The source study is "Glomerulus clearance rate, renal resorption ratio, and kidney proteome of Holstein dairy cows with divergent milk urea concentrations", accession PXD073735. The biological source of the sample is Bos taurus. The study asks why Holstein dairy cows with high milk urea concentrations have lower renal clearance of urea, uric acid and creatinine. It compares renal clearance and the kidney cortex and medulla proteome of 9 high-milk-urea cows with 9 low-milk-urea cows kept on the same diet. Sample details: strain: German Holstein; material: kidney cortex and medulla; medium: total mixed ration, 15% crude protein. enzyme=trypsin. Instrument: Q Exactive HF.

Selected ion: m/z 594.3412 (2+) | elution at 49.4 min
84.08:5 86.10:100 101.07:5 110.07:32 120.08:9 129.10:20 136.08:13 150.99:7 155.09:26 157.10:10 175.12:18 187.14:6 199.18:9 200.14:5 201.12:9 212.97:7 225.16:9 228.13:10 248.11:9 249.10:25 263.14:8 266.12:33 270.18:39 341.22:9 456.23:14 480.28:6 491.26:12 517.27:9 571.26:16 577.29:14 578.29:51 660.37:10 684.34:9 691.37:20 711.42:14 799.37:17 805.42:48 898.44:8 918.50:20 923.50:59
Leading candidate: GVILNISSATGR
Estimated confidence: high, 99%
Lower-ranked matches: none close
Monoisotopic mass: 1186.6670 Da; Intensity explained: 50%; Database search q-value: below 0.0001; Protein: Very-long-chain 3-oxoacyl-CoA reductase (HSD17B12, F6RBM0)
Peak annotations:
  86.10 Imm-L/I
  129.10 a2
  157.10 b2
  175.12 y1
  200.14 int LN-28
  201.12 int IS
  228.13 int LN
  270.18 b3
  341.22 int ILN
  480.28 b5-17
  491.26 y5
  578.29 y6
  691.37 y7
  805.42 y8
  918.50 y9